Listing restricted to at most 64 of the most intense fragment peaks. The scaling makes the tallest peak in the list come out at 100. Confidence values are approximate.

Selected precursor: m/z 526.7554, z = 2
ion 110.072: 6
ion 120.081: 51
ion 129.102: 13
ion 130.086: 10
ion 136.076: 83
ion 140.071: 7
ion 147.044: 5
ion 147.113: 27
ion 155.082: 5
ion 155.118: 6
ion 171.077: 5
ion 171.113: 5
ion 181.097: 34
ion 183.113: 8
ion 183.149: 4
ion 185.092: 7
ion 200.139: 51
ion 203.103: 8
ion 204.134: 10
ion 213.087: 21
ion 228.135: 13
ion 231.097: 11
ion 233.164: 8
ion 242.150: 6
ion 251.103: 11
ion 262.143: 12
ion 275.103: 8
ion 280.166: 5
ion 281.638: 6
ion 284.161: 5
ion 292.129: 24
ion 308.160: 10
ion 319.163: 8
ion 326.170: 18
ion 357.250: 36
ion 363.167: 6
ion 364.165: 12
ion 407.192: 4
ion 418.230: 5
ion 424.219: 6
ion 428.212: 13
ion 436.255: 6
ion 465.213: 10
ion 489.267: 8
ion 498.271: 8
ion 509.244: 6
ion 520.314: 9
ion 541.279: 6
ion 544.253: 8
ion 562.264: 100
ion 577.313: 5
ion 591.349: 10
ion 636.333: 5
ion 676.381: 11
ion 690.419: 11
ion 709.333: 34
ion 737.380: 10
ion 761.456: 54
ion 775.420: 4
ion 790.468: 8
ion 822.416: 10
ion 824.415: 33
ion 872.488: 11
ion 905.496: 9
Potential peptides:
  ETLFPTC[+57.0215]GK (99%)
Theoretical neutral mass: 1051.5008 Da | Taxon: Rattus norvegicus | Residues whose order the peaks leave open: E1-T2
Assigned peaks:
m/z 147.113: y1
m/z 204.134: y2
m/z 364.165: y3
m/z 465.213: y4
m/z 562.264: y5
m/z 281.638: y5²⁺
m/z 709.333: y6
m/z 822.416: y7
m/z 231.097: b2
m/z 129.102: y1-H2O
m/z 130.086: y1-NH3
m/z 544.253: y5-H2O
m/z 213.087: b2-H2O
m/z 326.170: b3-H2O
m/z 203.103: a2
m/z 120.081: Imm-F
Likely also present: YQAVAYPIK [z=2] - b2 292.129, y3 357.250, b3 363.167, y4 520.314, y5 591.349, y6 690.419, y7 761.456

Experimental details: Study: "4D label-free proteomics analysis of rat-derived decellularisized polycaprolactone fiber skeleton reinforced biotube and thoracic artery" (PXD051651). Species sampled: Rattus norvegicus. Sample details: material: decellularized polycaprolactone fiber reinforced biotube. The proteins had been digested by trypsin. Instrument = Orbitrap Fusion; fragmentation = HCD.